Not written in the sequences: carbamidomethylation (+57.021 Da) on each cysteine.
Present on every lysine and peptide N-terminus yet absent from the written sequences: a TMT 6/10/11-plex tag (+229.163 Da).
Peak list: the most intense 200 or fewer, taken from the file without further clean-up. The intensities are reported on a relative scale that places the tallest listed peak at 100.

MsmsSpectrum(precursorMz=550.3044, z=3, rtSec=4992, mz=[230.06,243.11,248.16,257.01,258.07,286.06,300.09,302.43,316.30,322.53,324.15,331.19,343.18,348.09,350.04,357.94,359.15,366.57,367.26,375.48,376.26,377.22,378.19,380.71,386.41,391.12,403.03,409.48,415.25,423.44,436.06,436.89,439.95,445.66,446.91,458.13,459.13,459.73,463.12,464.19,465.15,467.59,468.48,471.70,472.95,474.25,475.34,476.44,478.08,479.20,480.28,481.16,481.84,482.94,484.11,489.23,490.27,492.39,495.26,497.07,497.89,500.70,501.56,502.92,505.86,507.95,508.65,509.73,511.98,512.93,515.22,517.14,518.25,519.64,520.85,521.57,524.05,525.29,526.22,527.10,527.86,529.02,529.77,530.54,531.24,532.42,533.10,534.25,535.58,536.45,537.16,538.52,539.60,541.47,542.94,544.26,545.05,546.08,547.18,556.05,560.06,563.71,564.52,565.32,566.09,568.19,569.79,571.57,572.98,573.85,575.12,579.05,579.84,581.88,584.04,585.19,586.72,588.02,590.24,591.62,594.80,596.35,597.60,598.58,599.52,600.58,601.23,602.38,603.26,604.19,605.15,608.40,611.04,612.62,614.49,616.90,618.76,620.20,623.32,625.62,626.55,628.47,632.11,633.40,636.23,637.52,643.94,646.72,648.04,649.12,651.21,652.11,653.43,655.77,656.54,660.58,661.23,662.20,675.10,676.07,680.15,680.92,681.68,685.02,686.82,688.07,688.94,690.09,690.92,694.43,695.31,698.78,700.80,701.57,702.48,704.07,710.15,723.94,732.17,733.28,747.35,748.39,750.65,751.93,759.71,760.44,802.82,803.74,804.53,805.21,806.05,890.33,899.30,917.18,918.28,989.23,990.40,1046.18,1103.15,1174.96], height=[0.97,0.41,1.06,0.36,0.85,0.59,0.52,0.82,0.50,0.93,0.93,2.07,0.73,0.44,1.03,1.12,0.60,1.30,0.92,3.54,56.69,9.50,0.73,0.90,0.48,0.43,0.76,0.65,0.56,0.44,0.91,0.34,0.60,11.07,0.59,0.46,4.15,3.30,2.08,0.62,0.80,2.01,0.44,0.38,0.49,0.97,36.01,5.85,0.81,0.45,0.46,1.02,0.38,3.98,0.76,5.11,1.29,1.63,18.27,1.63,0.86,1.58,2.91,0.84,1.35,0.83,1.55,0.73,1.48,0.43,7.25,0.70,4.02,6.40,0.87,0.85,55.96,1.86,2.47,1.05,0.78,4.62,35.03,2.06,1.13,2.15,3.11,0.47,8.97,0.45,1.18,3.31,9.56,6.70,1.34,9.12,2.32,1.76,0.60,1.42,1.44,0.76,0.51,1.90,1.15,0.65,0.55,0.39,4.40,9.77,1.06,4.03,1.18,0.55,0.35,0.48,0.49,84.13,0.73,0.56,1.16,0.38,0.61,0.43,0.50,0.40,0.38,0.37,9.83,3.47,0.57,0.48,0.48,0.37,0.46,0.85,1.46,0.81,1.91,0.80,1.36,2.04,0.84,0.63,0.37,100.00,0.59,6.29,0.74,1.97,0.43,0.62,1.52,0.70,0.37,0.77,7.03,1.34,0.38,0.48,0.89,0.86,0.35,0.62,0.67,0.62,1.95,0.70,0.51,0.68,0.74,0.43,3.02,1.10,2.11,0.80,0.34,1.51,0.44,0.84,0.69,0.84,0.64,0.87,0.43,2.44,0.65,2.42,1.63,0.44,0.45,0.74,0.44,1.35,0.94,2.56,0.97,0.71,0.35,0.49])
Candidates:
  ICGEDLEGAVK, 0.99
PTMs: only the fixed ones; Calculated monoisotopic mass: 1647.8908 Da; Mass error: +0.4 ppm; Explained intensity: 56%; Taxon: Mus musculus; Observed mass: 1647.891 Da
Assignments:
- b10²⁺, 637.52
- b9²⁺, 588.02
- y1, 376.26
- b7²⁺, 524.05
- y2, 475.34
- y4, 603.26
- y9²⁺, 573.85
- y1+i, 377.22
- precursor-H2O³⁺, 544.26
- y2+i, 476.44
- b6²⁺, 459.13
- y4+i, 604.19
- a3, 532.42
- b10-H2O²⁺, 628.47

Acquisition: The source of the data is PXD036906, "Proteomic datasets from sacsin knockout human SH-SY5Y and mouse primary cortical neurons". organism=Mus musculus. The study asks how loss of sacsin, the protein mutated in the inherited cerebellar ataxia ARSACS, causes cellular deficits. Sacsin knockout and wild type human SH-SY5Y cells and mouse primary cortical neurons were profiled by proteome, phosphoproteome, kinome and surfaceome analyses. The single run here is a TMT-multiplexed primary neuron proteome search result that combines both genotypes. The protein sample was treated with trypsin for digestion. Which fragmentation method? CID. MS2 resolution: low (0.5 m/z tolerance).